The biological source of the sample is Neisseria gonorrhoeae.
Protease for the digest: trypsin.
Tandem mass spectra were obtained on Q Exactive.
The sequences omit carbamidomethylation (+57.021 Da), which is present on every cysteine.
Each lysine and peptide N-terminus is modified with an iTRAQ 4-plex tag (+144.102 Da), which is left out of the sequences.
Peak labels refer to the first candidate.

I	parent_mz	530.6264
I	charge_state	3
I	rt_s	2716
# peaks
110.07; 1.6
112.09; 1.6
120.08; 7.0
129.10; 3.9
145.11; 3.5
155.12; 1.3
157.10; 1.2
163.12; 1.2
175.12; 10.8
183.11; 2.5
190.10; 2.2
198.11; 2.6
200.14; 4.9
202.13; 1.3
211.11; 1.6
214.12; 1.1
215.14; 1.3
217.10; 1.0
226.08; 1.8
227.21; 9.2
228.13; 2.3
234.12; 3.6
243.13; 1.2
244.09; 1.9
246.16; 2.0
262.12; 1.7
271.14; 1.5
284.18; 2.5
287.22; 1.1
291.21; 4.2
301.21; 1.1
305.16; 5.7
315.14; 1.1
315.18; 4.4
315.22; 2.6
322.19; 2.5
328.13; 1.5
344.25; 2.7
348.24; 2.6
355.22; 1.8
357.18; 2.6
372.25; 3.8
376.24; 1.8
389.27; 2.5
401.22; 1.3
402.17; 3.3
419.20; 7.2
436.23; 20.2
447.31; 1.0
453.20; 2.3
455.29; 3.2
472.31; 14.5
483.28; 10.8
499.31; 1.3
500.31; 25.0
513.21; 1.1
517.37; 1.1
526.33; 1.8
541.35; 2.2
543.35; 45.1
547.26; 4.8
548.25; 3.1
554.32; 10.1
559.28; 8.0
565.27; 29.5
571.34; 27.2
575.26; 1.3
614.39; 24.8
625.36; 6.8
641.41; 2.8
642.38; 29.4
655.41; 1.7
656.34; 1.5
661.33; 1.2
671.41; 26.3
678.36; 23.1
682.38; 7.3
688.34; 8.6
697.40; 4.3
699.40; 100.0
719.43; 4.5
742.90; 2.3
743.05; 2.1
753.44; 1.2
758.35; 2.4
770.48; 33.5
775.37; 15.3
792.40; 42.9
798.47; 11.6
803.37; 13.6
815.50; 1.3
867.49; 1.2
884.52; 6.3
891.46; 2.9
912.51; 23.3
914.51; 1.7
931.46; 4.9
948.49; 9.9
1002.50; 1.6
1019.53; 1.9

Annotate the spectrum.
112.09 imm(R-17)
120.08 imm(F)
129.10 internal GV-28
145.11 tag ion
157.10 internal GV
175.12 y(1)
214.12 internal VN
215.14 internal LE-28
226.08 internal EN-18
234.12 internal NF-28
243.13 internal LE
244.09 internal EN
262.12 internal NF
271.14 internal AQA
301.21 b(1)
305.16 y(2)-17
322.19 y(2)
344.25 a(2)
355.22 b(2)-17
357.18 internal NLE
372.25 b(2)
419.20 y(3)-17
436.23 y(3)
472.31 a(3)
483.28 b(3)-17
500.31 b(3)
543.35 a(4)
547.26 y(4)-18
548.25 y(4)-17
554.32 b(4)-17
565.27 y(4)
571.34 b(4)
614.39 a(5)
625.36 b(5)-17
642.38 b(5)
661.33 y(5)-17
671.41 a(6)
678.36 y(5)
682.38 b(6)-17
699.40 b(6)
770.48 a(7)
775.37 y(6)-17
792.40 y(6)
798.47 b(7)
884.52 a(8)
891.46 y(7)
912.51 b(8)
931.46 y(8)-17
948.49 y(8)
1002.50 y(9)-17
1019.53 y(9)

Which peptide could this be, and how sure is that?
RAQAAGVNLENFR - very strong

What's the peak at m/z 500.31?
That's b(3) at m/z 500.31, in other words the first 3 residues (RAQ), charge 1+.